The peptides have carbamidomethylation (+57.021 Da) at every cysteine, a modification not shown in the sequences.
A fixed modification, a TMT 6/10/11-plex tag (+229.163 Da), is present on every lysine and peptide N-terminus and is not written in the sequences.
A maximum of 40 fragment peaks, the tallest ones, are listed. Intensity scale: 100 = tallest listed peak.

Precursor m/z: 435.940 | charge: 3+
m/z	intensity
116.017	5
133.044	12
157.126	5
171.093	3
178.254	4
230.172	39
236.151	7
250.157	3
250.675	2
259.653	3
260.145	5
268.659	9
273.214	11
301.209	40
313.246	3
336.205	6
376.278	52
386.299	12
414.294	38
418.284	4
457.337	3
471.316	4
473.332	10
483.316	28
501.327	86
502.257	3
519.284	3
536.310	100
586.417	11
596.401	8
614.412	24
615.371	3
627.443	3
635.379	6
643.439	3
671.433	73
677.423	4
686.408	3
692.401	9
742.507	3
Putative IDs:
- AISLGVCK (0.99)
Molecular formula: C52[13C]8H106N12[15N]2O15S
Monoisotopic mass: 1304.7892 Da
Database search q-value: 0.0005
Protein: Fructose-1,6-bisphosphate aldolase, class II (Dhaf_4839, B8FZ82)
Species: Desulfitobacterium hafniense
Neutral mass: 1304.798 Da
Fragment matches: 376.28 -> y1 | 536.31 -> y2 | 268.66 -> y2²⁺ | 635.38 -> y3 | 692.40 -> y4 | 301.21 -> b1 | 414.29 -> b2 | 501.33 -> b3 | 614.41 -> b4 | 671.43 -> b5 | 519.28 -> y2-NH3 | 260.15 -> y2-NH3²⁺ | 483.32 -> b3-H2O | 596.40 -> b4-H2O | 273.21 -> a1 | 386.30 -> a2 | 473.33 -> a3 | 586.42 -> a4 | 643.44 -> a5 | 133.04 -> immonium C(cam) | 230.17 -> cleaved tag

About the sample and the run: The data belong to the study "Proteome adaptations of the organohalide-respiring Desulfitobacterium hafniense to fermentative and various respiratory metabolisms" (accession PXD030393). In terms of species, the sample is from Desulfitobacterium hafniense DCB-2. Conditions of this sample: strain: DCB-2; material: cells; extract: OFF-Gel peptide fraction; fraction: 12. Proteins were subjected to digestion with trypsin. Mass spectrometer: Orbitrap Fusion Lumos. Fragmentation method: HCD.